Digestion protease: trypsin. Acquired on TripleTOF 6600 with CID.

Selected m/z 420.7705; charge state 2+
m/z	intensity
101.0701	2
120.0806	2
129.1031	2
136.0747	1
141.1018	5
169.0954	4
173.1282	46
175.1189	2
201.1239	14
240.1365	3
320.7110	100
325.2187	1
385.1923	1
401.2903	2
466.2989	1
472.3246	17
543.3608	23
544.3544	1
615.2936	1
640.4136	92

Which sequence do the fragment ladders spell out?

The 2+ precursor at m/z 420.7705 corresponds to a neutral mass of 839.526 Da.

y series from the C-terminal end, starting value H2O + H+ (19.018):
y1 175.1189: +156.1011 = R
y3 401.2903: +226.1714 = a gap consistent with L/I + L/I
y4 472.3246: +71.0343 = A
y5 543.3608: +71.0362 = A
y6 640.4136: +97.0528 = P
From: last y ion; to: whole peptide (MH+); difference: 200.12 = a gap (could be L/I + S, or T + V, in either order)

Sequence with mass gaps: <200.12>PAA<226.1714>R.

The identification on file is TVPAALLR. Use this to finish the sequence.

Gap 200.12 -> TV (200.116)
Gap 226.1714 -> LL (226.168)
Whole peptide: calculated 839.523 Da, measured 839.526.

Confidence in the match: 0.99
Assignments: 175.1189 -> y1+ | 401.2903 -> y3+ | 472.3246 -> y4+ | 543.3608 -> y5+ | 640.4136 -> y6+ | 320.7110 -> y6++ | 201.1239 -> b2+ | 173.1282 -> a2+ | 141.1018 -> PA-CO internal | 169.0954 -> PA internal | 240.1365 -> PAA internal